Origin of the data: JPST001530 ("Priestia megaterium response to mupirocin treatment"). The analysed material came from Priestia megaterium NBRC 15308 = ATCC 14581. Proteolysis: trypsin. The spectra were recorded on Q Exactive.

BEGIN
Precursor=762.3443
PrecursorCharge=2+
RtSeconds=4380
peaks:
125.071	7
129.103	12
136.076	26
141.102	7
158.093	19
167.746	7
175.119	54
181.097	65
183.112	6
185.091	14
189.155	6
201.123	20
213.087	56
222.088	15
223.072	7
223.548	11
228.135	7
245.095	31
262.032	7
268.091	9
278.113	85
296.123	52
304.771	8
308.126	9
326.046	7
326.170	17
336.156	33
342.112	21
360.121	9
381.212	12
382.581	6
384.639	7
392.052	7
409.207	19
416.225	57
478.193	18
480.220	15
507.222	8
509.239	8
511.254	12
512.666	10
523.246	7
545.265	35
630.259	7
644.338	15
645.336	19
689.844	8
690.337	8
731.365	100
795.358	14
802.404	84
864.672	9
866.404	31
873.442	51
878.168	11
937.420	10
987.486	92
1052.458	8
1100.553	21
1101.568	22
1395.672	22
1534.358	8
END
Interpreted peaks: [(175.119, "y_1 +R"), (480.220, "y_4 +SAM[Oxidation]"), (795.358, "y_7 +SVE"), (866.404, "y_8 +A"), (245.095, "b_2 +M[Oxidation]P"), (360.121, "b_3 +D"), (158.093, "y_1-NH3"), (416.225, "y_4-CH4SO"), (545.265, "y_5-CH4SO"), (644.338, "y_6-CH4SO"), (731.365, "y_7-CH4SO"), (802.404, "y_8-CH4SO"), (873.442, "y_9-CH4SO"), (987.486, "y_10-CH4SO"), (181.097, "b_2-CH4SO"), (296.123, "b_3-CH4SO"), (342.112, "b_3-H2O"), (409.207, "b_4-CH4SO"), (523.246, "b_5-CH4SO")]
Leading candidate: M[Oxidation]PDLNAASVESAM[Oxidation]R (0.90)
Mass error: -1.0 ppm
Matched intensity: 56%
Bond coverage: 6 of 13
From protein: Large ribosomal subunit protein uL11 (rplK, A0A0B6AT14)
Protein positions: 113-126